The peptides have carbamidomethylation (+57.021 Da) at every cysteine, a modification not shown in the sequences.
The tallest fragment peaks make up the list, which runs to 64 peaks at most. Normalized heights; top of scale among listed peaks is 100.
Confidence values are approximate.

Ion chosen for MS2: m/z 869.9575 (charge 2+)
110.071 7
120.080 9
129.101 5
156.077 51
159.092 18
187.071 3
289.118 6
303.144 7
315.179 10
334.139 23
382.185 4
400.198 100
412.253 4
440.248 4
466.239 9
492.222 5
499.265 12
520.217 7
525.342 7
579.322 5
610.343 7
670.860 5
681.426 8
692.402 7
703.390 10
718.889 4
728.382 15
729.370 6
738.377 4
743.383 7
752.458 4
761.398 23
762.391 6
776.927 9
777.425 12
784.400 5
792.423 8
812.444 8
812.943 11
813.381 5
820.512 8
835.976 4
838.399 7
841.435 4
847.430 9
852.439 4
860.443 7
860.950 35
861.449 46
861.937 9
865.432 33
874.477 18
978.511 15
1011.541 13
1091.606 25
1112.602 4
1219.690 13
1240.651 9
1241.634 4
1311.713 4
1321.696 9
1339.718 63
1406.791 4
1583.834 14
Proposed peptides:
1) DAFWKLIHTQVPFH | secure, 99%
Mass error: +0.8 ppm
Fragment ions:
110.071 → imm(H)
120.080 → imm(F)
156.077 → y1
159.092 → imm(W)
187.071 → b2
303.144 → y2
315.179 → int. WK
334.139 → b3
382.185 → y3-H2O
400.198 → y3
466.239 → int. HTQV
492.222 → a4
499.265 → y4
520.217 → b4
610.343 → y10 2+
703.390 → y11 2+
718.889 → b12 2+
728.382 → y6
743.383 → b6-H2O
761.398 → b6
776.927 → y12 2+
777.425 → y12 2+ isotope
792.423 → b13 2+
812.444 → y13 2+
812.943 → y13 2+ isotope
847.430 → y7-H2O
860.950 → precursor-H2O 2+
861.449 → precursor-NH3 2+
865.432 → y7
874.477 → b7
978.511 → y8
1011.541 → b8
1091.606 → y9
1112.602 → b9
1219.690 → y10
1240.651 → b10
1311.713 → a11
1321.696 → b11-H2O
1339.718 → b11
1583.834 → b13

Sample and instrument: Experimental condition: run type: standard. Spectra were acquired by HCD fragmentation. Source: synthetic peptides.